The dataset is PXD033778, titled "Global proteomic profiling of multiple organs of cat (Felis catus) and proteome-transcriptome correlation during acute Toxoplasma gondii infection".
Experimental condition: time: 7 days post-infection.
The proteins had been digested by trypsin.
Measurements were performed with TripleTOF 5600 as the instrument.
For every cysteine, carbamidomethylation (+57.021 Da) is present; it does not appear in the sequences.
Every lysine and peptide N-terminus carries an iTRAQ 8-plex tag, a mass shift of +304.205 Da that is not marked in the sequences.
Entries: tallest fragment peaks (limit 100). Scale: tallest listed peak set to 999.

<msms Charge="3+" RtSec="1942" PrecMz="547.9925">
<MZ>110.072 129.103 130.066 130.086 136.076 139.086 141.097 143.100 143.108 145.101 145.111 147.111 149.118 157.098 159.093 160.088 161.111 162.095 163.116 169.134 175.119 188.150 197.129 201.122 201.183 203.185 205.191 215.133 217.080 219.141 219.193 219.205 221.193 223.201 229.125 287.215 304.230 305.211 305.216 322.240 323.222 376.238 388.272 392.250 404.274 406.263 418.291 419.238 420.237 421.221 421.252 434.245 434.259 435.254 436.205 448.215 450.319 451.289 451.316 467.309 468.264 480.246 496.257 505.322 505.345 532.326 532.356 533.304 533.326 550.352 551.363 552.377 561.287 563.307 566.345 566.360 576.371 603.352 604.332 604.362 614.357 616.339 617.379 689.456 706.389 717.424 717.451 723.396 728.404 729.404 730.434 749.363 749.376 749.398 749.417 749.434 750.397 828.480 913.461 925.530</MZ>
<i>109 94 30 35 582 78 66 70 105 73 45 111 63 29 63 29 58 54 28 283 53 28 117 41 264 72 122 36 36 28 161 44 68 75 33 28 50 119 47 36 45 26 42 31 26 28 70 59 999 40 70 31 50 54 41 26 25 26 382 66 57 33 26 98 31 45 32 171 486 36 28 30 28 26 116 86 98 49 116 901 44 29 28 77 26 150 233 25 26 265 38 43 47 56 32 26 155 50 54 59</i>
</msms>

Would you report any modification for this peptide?
No, none.

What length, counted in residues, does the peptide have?
The peptide has 9 residues.

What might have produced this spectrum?
#1 DIALPVYDK, near certain, 99%

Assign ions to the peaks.
451.316 -> y1+; 566.345 -> y2+; 729.404 -> y3+; 828.480 -> y4+; 925.530 -> y5+; 420.237 -> b1+; 533.326 -> b2+; 604.362 -> b3+; 717.451 -> b4+; 603.352 -> y8-NH3++; 392.250 -> a1+; 505.322 -> a2+; 576.371 -> a3+; 169.134 -> PV-CO internal; 197.129 -> PV internal; 136.076 -> immonium Y; 305.211 -> intact tag

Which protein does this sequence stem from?
Vitellogenin domain-containing protein (APOB, A0ABI7X5H2), residues 3544 to 3552.

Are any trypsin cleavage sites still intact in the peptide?
No site was missed.

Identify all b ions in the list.
b1, b2, b3 and b4.

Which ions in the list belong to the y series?
y1, y2, y3, y4 and y5.